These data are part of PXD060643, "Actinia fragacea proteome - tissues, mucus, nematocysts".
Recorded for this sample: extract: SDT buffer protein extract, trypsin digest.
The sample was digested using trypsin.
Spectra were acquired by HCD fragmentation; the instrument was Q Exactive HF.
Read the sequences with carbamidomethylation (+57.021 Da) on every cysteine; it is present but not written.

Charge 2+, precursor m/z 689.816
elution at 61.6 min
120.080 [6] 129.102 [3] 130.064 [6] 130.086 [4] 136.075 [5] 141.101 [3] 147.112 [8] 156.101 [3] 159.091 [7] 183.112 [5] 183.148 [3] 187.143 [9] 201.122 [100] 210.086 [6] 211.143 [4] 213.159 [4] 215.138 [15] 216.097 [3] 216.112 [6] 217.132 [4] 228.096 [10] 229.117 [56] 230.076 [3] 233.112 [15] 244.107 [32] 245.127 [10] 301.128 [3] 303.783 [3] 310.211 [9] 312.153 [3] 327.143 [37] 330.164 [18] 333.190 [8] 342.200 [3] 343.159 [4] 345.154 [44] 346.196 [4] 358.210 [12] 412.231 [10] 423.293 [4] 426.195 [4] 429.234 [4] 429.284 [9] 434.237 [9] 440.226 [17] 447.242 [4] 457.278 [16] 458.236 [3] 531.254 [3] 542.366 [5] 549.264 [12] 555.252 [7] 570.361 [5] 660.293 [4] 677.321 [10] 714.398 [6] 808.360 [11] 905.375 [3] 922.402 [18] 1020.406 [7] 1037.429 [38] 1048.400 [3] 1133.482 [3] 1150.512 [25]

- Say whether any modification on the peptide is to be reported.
  No, there is none to report.

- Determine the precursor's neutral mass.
  1377.617 Da, found by subtracting 1.00728 from the m/z and multiplying the difference by 2.

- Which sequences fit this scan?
  DILDNMQDTWK
ID confidence: 99%

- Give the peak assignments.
    147.112 y1 +K
  333.190 y2 +W
  434.237 y3 +T
  549.264 y4 +D
  677.321 y5 +Q
  808.360 y6 +M
  922.402 y7 +N
  1037.429 y8 +D
  1150.512 y9 +L
  229.117 b2 +DI
  342.200 b3 +L
  129.102 y1-H2O
  130.086 y1-NH3
  531.254 y4-H2O
  660.293 y5-NH3
  905.375 y7-NH3
  1020.406 y8-NH3
  1133.482 y9-NH3
  201.122 a2
  230.076 DN internal
  343.159 LDN internal
  159.091 imm W

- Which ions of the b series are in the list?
  b2 and b3.

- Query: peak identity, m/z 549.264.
  m/z 549.264 = y4; the last 4 residues (DTWK), charge 1+.